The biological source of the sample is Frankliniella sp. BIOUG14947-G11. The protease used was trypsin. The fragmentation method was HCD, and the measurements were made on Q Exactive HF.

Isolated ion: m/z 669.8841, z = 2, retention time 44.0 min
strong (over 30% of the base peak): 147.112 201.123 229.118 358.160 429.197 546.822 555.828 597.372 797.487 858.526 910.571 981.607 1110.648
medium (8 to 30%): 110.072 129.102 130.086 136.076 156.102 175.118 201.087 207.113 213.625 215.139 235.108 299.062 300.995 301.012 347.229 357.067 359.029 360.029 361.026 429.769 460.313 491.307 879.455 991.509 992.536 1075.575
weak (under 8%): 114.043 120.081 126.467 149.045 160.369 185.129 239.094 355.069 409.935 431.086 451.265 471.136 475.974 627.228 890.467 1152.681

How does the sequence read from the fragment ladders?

The precursor ion (m/z 669.8841, charge 2+) has a neutral mass of 1337.754 Da.

y-ion ladder, read starting at the C-terminus, from H2O plus a proton (19.018):
y1 147.112: +128.094 = K
y3 347.229: +200.117 = possibly L/I + S, or T + V (order not shown)
y4 460.313: +113.084 = L/I
y5 597.372: +137.059 = H
y? 797.487: +200.115 = possibly L/I + S, or T + V (order not shown)
y? 910.571: +113.084 = L/I
y? 981.607: +71.036 = A
y? 1110.648: +129.041 = E
From the last y ion to the whole peptide (MH+): 228.11 = possibly D + L/I, or E + V, or M + P (order not shown)

b ladder, starting at 1.007 for a proton, read from the N-terminus:
b2 229.118: +228.111 = possibly D + L/I, or E + V, or M + P (order not shown)
b3 358.160: +129.042 = E
b4 429.197: +71.037 = A
b? 879.455: +450.258 = a gap of unknown composition
b? 992.536: +113.081 = L/I
From: last b ion; to: whole peptide (MH+ - H2O); difference: 328.21 = a gap of unknown composition

So far the sequence reads <228.111>EAL<200.115>HL<200.117>K, with masses in place of the unread parts. L is written for L/I.

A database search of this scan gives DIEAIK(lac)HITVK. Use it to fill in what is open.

The gap of 228.111 is DI, calculated 228.111.
The gap of 200.115 is K(lac), calculated 200.116.
The gap of 200.117 is TV, calculated 200.116.
The whole peptide comes to 1337.755 Da, against 1337.754 measured.

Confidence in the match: high
Fragment assignments: 147.112 is y1 +K | 347.229 is y3 +TV | 460.313 is y4 +I | 597.372 is y5 +H | 797.487 is y6 +K(lac) | 910.571 is y7 +I | 981.607 is y8 +A | 491.307 is y8++ | 1110.648 is y9 +E | 555.828 is y9++ | 229.118 is b2 +DI | 358.160 is b3 +E | 429.197 is b4 +A | 879.455 is b7 +IK(lac)H | 992.536 is b8 +I | 129.102 is y1-H2O | 130.086 is y1-NH3 | 546.822 is y9-H2O++ | 1075.575 is b9-H2O | 201.123 is a2 | 185.129 is int AI | 201.087 is int EA | 215.139 is int IT | 451.265 is int IK(lac)H | 110.072 is imm H